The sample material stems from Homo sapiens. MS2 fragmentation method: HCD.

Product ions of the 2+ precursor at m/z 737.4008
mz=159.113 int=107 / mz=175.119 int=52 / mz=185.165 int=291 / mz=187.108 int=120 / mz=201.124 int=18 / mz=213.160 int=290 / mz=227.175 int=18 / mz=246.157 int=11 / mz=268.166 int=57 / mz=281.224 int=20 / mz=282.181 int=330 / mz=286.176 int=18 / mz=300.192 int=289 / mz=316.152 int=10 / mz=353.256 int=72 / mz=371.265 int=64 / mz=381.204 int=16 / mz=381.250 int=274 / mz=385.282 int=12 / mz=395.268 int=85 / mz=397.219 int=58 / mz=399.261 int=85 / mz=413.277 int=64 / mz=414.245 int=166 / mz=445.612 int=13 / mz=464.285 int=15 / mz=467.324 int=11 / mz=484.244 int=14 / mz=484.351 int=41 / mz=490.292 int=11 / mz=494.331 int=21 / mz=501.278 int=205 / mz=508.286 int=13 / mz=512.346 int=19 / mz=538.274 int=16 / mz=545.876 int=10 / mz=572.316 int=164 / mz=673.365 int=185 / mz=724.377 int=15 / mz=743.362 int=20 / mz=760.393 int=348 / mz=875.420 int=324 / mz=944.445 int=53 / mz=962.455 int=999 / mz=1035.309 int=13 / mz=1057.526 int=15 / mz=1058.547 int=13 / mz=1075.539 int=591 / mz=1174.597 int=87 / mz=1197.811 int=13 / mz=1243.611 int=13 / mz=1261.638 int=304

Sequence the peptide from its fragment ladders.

With a charge of 2+, the precursor at m/z 737.4008 amounts to 1472.787 Da as a neutral molecule.

Reading from the C-terminal end, the y series starts at water plus a proton (19.018):
y1 175.119: +156.101 = R
y2 246.157: +71.038 = A
y4 414.245: +168.088 = a gap that may be A + P (this step gives no order)
y5 501.278: +87.033 = S
y6 572.316: +71.038 = A
y7 673.365: +101.049 = T
y8 760.393: +87.028 = S
y9 875.420: +115.027 = D
y10 962.455: +87.035 = S
y11 1075.539: +113.084 = L/I
y12 1174.597: +99.058 = V
y13 1261.638: +87.041 = S
Whole peptide (MH+) minus the last y ion: 212.16 = a gap that may be L/I + V (this step gives no order)

b ions: N-terminus first, starting mass one proton (1.007):
b2 213.160: +212.153 = a gap that may be L/I + V (this step gives no order)
b3 300.192: +87.032 = S
b4 399.261: +99.069 = V
b5 512.346: +113.085 = L/I

What the steps support is <gap 212.153>SVLSDSTAS<gap 168.088>AR; they leave the rest open. Any L could be I.

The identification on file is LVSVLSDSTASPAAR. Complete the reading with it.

LV weighs 212.152, for the gap of 212.153.
PA weighs 168.090, for the gap of 168.088.
Total: 1472.783 Da calculated, 1472.787 Da from the precursor.

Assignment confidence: near certain
Peak assignments:
| m/z | ion |
|---|---|
| 962.455 | y10 |
| 1075.539 | y11 |
| 760.393 | y8 |
| 282.181 | b3-H2O |
| 875.420 | y9 |
| 1261.638 | y13 |
| 185.165 | a2 |
| 213.160 | b2 |
| 300.192 | b3 |
| 381.250 | b4-H2O |
| 501.278 | y5 |
| 673.365 | y7 |
| 414.245 | y4 |
| 572.316 | y6 |
| 187.108 | internal VS |
| 159.113 | internal VS-CO |
| 1174.597 | y12 |
| 399.261 | b4 |
| 371.265 | a4 |
| 397.219 | y4-NH3 |
| 268.166 | internal VSV-H2O |
| 944.445 | y10-H2O |
| 175.119 | y1 |
| 484.351 | a5 |
| 494.331 | b5-H2O |
| 743.362 | y8-NH3 |
| 512.346 | b5 |
| 201.124 | internal LS |
| 286.176 | internal VSV |
| 538.274 | y11 2+ |
| 1057.526 | y11-H2O |
| 484.244 | y5-NH3 |
| 246.157 | y2 |
| 316.152 | internal LSD |